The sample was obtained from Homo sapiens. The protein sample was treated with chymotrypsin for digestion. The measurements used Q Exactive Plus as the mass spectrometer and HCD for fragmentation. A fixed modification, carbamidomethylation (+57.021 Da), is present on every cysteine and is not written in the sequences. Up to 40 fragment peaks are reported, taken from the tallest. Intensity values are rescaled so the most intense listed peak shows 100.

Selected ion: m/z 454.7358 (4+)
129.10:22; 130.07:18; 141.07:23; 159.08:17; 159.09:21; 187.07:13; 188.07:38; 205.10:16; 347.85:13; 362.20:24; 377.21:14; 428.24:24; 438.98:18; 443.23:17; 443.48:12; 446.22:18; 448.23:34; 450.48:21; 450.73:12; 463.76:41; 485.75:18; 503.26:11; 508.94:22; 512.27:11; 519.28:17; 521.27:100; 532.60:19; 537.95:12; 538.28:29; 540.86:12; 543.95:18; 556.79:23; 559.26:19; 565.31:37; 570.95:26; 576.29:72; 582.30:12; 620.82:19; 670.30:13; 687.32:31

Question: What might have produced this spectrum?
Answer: ADLARRKDDAQQRSW
Match probability: 0.99

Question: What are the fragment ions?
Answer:
- 159.08: a2
- 159.09: Imm-W
- 187.07: b2
- 205.10: y1
- 347.85: b9(3+)
- 448.23: y3
- 450.48: p-NH3(4+)
- 450.73: p-NH3(4+) isotope
- 463.76: b8(2+)
- 508.94: b13(3+)
- 512.27: b9-H2O(2+)
- 521.27: b9(2+)
- 537.95: b14(3+)
- 543.95: y13(3+)
- 556.79: b10(2+)
- 559.26: y4-NH3
- 576.29: y4
- 582.30: y14(3+)
- 620.82: b11(2+)
- 687.32: y5-NH3

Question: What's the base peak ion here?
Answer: The peak at m/z 521.27 is the ion b9(2+), which here means the first 9 residues (ADLARRKDD), charge 2+.

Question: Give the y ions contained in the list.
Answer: y1, y3, y4, y13 and y14.

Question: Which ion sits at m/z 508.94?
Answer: The peak at m/z 508.94 belongs to b13(3+), i.e. the first 13 residues (ADLARRKDDAQQR), charge 3+.

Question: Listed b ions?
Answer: b2, b8, b9, b10, b11, b13 and b14.